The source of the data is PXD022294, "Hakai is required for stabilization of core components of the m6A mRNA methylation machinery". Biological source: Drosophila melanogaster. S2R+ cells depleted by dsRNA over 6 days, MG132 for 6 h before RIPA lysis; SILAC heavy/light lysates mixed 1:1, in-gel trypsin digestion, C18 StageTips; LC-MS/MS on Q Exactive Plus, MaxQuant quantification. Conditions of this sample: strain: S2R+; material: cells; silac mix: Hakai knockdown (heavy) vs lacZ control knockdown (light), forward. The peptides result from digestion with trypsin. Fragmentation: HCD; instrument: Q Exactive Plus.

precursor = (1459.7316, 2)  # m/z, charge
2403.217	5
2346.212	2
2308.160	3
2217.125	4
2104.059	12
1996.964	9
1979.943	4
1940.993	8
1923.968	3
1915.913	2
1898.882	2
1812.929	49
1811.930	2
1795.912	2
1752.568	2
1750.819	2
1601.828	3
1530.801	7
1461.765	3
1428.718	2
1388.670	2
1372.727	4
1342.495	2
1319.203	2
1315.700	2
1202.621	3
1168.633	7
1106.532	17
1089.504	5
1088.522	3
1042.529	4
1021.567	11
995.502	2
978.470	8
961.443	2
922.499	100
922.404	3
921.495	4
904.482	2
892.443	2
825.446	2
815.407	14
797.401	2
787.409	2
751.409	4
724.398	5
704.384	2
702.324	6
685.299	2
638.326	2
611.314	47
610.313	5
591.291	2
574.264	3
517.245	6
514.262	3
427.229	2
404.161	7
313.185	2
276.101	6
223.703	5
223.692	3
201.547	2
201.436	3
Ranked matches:
1. M[Oxidation]QQLGQIYQPNAASGFFVPTLPSNQR[Label:13C(6)15N(4)] (99%)
Modified residues: oxidation on M1 and a heavy SILAC label on R26
Molecular formula: C123[13C]6H198N32[15N]4O39S
Precursor mass error: +2.3 ppm
Explained intensity: 87%
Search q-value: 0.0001
Taxon: Drosophila melanogaster
Annotated peaks: 313.185: y2, 427.229: y3, 514.262: y4, 611.314: y5, 724.398: y6, 825.446: y7, 922.499: y8, 1021.567: y9, 1168.633: y10, 1315.700: y11, 1372.727: y12, 1530.801: y14, 1601.828: y15, 1812.929: y17, 1940.993: y18, 2104.059: y19, 2217.125: y20, 276.101: b2, 404.161: b3, 517.245: b4, 574.264: b5, 702.324: b6, 815.407: b7, 978.470: b8, 1106.532: b9, 1388.670: b12, 1750.819: b16, 1996.964: b18, 2308.160: b21, 904.482: y8-H2O, 1795.912: y17-NH3, 1923.968: y18-NH3, 638.326: b6-CH4SO, 685.299: b6-NH3, 751.409: b7-CH4SO, 797.401: b7-H2O, 961.443: b8-NH3, 1042.529: b9-CH4SO, 1088.522: b9-H2O, 1089.504: b9-NH3, 1979.943: b18-NH3, 787.409: a7